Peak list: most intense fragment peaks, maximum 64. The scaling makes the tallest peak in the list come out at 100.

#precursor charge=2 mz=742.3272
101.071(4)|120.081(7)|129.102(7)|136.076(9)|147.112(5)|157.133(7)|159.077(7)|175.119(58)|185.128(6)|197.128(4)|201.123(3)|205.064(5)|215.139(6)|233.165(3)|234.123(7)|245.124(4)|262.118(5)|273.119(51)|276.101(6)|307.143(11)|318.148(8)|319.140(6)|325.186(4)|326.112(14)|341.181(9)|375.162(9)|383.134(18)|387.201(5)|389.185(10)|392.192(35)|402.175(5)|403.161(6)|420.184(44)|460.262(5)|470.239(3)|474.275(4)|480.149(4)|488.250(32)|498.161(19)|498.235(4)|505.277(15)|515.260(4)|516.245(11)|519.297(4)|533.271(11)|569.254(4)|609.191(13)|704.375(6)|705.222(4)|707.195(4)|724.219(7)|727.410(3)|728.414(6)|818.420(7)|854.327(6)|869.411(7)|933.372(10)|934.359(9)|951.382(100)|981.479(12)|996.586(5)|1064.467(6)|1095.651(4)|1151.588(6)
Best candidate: TGNFIPINEDGC(+47.98)R (0.90)
Modifications: trioxidation on C12
Precursor mass error: -0.7 ppm
Intensity explained: 68%
Bonds covered: 9 of 12
Organism: Mus musculus
Precursor neutral mass: 1482.640 Da
Residues the ladder does not order: T1-G2, I7-E9
Peak assignments: 951.382 -> y8+ | 175.119 -> y1+ | 273.119 -> b3+ | 420.184 -> b4+ | 392.192 -> a4+ | 498.161 -> y4+ | 383.134 -> y3+ | 505.277 -> a5+ | 326.112 -> y2+ | 609.191 -> y5-H2O+ | 516.245 -> b5-NH3+ | 533.271 -> b5+ | 933.372 -> y8-H2O+ | 934.359 -> y8-NH3+ | 120.081 -> imm F | 159.077 -> b2+ | 234.123 -> int(NF-CO) | 724.219 -> y6-NH3+ | 319.140 -> int(GNF) | 403.161 -> b4-NH3+ | 854.327 -> y7+ | 1064.467 -> y9+ | 262.118 -> int(NF) | 402.175 -> b4-H2O+ | 515.260 -> b5-H2O+ | 325.186 -> int(PIN) | 245.124 -> a3+ | 569.254 -> int(PINED) | 480.149 -> y4-H2O+

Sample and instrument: Taxonomy: Mus musculus. Sample conditions: genotype: wild type; material: bladder; extract: integral membrane fraction (carbonate-extracted); time: adult. The digestion used trypsin.